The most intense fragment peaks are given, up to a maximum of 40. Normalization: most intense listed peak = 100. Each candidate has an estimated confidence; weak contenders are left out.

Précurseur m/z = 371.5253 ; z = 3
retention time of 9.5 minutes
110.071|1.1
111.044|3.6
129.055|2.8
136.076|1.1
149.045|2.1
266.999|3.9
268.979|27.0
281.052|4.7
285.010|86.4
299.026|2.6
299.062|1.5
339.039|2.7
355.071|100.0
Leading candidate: TRGDHVKHY, probability 60%
Peak labels: imm H 110.071, imm Y 136.076

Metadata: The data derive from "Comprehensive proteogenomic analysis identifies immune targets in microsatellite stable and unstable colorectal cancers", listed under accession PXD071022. Derived from Homo sapiens. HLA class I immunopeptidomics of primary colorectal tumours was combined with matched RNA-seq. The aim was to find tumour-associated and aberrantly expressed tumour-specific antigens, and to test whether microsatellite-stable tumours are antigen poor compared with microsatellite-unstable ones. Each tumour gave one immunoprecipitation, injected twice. The sample: material: primary tumor tissue (colon); clinical group: colorectal adenocarcinoma; extract: HLA class I peptides (W6/32 immunoprecipitation). No protease digestion was performed before the peptides were measured. Measurements were performed with Orbitrap Ascend as the instrument.